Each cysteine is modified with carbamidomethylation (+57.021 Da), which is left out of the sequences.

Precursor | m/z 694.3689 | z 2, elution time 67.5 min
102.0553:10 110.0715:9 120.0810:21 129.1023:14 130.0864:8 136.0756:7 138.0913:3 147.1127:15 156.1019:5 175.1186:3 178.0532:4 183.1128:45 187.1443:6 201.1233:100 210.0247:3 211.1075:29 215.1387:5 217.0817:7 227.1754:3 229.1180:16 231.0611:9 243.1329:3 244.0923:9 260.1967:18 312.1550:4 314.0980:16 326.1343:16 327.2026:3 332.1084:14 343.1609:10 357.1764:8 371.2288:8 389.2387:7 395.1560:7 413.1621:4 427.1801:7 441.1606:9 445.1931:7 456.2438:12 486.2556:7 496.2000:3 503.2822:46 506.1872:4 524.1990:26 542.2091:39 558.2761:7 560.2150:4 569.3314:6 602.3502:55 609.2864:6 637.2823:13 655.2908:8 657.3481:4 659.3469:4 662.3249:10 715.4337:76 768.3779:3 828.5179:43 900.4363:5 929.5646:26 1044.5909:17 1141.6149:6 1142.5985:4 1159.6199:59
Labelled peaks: a2 201.1233 | y6 715.4337 | y10 1159.6199 | y5 602.3502 | y4 503.2822 | y7 828.5179 | b5-H2O 542.2091 | b2-H2O 211.1075 | y8 929.5646 | y2 260.1967 | y9 1044.5909 | b3-H2O 326.1343 | b2 229.1180 | internal N[Deamidated]DT-H2O 314.0980 | y1 147.1127 | internal N[Deamidated]DT 332.1084 | y1-H2O 129.1023 | internal LVNE 456.2438 | a1 102.0553 | internal VNE 343.1609 | internal N[Deamidated]D 231.0611 | internal NE 244.0923 | b4-H2O 441.1606 | y1-NH3 130.0864 | y3-H2O 371.2288 | b6-H2O 655.2908 | internal NEL 357.1764 | internal N[Deamidated]DTL 445.1931 | y3 389.2387 | internal DT 217.0817 | y4-NH3 486.2556 | y10-H2O 1141.6149 | internal TL-CO 187.1443 | internal TL 215.1387 | b5 560.2150 | y10-NH3 1142.5985 | internal LVN 327.2026 | b7-H2O 768.3779 | internal LL 227.1754 | internal EL 243.1329
ID: EVN[Deamidated]DTLLVNELK
Confidence: near certain
Molecular formula: C60H102N14O23
Error: -0.7 ppm
Explained intensity: 78%
Bond coverage: 10 of 11
Organism: Homo sapiens
Residues the ladder does not order: E1-V2

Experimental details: Biological source: Homo sapiens. Digestion: trypsin. Dissociation method: HCD.